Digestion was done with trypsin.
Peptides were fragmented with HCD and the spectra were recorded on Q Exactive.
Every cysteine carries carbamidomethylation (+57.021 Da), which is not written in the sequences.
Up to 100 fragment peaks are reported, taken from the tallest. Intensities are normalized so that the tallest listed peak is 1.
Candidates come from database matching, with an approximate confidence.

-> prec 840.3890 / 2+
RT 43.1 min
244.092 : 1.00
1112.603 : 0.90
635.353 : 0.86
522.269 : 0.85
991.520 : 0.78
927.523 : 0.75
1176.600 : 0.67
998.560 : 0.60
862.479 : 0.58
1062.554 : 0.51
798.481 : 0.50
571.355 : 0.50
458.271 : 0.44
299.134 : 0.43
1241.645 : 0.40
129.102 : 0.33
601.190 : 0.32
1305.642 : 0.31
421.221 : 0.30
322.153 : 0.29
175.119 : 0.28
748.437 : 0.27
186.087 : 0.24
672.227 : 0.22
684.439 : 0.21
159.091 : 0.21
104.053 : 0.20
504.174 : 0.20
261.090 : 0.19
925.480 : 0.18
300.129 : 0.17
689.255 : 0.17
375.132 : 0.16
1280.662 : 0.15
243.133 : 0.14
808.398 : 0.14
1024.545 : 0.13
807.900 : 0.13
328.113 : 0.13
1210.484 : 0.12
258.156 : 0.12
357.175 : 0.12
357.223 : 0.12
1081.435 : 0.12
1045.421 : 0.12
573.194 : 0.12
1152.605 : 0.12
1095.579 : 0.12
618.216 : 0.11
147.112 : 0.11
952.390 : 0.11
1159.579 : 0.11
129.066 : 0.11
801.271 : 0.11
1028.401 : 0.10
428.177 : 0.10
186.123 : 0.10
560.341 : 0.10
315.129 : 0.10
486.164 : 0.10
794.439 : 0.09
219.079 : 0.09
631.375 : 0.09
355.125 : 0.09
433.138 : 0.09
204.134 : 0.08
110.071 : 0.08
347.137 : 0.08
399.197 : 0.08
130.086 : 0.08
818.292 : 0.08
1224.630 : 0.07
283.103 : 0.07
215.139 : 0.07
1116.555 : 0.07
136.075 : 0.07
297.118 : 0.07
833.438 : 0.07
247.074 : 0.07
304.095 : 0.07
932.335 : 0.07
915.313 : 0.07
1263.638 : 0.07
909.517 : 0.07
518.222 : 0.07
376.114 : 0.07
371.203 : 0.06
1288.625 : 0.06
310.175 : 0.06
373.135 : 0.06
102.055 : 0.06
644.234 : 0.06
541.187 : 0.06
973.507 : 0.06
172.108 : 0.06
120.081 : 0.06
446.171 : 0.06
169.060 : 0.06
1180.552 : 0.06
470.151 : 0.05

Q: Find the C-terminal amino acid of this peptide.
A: The residue is arginine (R).

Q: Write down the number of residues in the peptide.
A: A total of 15 residues.

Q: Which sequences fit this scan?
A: AGDMENAENILTVM[Oxidation]R, 99%

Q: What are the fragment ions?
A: 102.055 = imm(E); 104.053 = imm(M); 129.066 = b2; 175.119 = y1; 186.087 = internal-NA; 215.139 = internal-LT; 219.079 = internal-DM-CO; 244.092 = b3; 247.074 = internal-DM; 258.156 = y2-CH4SO; 261.090 = internal-ME; 297.118 = internal-ENA-H2O; 304.095 = internal-GDM; 315.129 = internal-ENA; 322.153 = y2; 347.137 = a4; 357.175 = internal-ENI; 357.223 = y3-CH4SO; 375.132 = b4; 376.114 = internal-DME; 421.221 = y3; 433.138 = internal-GDME; 446.171 = internal-MENA; 458.271 = y4-CH4SO; 486.164 = b5-H2O; 504.174 = b5; 522.269 = y4; 571.355 = y5-CH4SO; 601.190 = b6-NH3; 618.216 = b6; 635.353 = y5; 672.227 = b7-NH3; 684.439 = y6-CH4SO; 689.255 = b7; 748.437 = y6; 798.481 = y7-CH4SO; 801.271 = b8-NH3; 818.292 = b8; 862.479 = y7; 915.313 = b9-NH3; 927.523 = y8-CH4SO; 932.335 = b9; 973.507 = y8-H2O; 991.520 = y8; 998.560 = y9-CH4SO; 1028.401 = b10-NH3; 1045.421 = b10; 1062.554 = y9; 1112.603 = y10-CH4SO; 1159.579 = y10-NH3; 1176.600 = y10; 1241.645 = y11-CH4SO; 1288.625 = y11-NH3; 1305.642 = y11

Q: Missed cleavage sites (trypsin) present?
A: No missed cleavages.

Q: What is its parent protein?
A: Leucine-rich PPR motif-containing protein, mitochondrial (LRPPRC, P42704), residues 245 to 259.

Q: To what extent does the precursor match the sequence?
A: From the calculated m/z, 840.3900, an error of -1.2 ppm follows.

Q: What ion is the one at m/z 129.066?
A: The peak at m/z 129.066 is assigned to b2, which represents the first 2 residues (AG), charge 1+.